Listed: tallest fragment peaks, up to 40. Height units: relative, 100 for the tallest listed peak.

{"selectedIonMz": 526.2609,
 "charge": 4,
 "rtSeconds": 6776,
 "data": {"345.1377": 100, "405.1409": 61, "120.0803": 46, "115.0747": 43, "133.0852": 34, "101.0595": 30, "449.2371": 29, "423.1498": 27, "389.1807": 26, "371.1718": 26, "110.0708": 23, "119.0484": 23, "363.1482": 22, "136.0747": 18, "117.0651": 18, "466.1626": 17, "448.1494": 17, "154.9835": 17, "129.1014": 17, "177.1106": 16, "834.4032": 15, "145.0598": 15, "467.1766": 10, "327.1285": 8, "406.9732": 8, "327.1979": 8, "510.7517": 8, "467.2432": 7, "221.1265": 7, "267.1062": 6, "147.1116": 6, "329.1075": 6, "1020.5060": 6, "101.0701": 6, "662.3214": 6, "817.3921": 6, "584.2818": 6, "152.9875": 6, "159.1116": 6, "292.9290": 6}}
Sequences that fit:
* GSQEHPVVTFSVATHTNYK [0.90]
Modifications: none | Elemental formula: C93H140N26O30 | Precursor error: -4.0 ppm | Matched intensity: 40% | Backbone bonds with an ion: 7 of 18 | Species: Drosophila melanogaster | Measured neutral mass: 2101.014 Da
Peak annotations:
- 101.0701: imm Q
- 110.0708: imm H
- 117.0651: a2
- 120.0803: imm F
- 129.1014: y1-H2O
- 136.0747: imm Y
- 145.0598: b2
- 147.1116: y1
- 327.1285: internal-SQE-H2O
- 345.1377: internal-SQE
- 467.2432: y8++
- 510.7517: y9++
- 584.2818: y10++
- 662.3214: y5
- 834.4032: b8
- 1020.5060: y9

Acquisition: In terms of species, the sample is from Drosophila melanogaster. The digesting enzyme was trypsin. Mass spectrometer Q Exactive, fragmentation HCD.